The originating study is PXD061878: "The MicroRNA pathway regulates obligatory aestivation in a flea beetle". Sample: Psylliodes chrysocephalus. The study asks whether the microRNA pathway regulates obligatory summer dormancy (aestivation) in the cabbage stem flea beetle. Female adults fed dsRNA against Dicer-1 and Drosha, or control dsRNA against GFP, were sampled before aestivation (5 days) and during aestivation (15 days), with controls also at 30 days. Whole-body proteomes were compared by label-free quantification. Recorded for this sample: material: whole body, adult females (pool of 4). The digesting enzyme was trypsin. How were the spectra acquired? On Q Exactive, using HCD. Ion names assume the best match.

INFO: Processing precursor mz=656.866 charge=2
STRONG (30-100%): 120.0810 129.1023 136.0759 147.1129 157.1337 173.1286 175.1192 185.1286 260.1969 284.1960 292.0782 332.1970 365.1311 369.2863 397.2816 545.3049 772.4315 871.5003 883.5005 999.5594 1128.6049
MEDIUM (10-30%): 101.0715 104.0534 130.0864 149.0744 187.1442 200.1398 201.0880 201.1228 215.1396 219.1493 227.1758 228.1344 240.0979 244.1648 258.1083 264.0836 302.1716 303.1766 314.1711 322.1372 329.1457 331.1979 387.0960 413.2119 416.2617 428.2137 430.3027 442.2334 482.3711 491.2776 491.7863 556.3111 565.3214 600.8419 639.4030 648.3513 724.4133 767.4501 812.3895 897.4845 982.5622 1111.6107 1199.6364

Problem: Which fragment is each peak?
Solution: 101.0715 imm Q; 157.1337 a2; 175.1192 y1; 185.1286 b2; 303.1766 y2; 314.1711 b3; 329.1457 int. AEQ; 416.2617 y3; 428.2137 int. AEQV; 442.2334 b4; 491.2776 y8-H2O++; 545.3049 y4; 648.3513 prec-NH3++; 772.4315 y6; 871.5003 y7; 999.5594 y8; 1128.6049 y9; 1199.6364 y10

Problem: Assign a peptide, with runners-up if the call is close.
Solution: IAEQVNLEIQR
ID confidence: 99%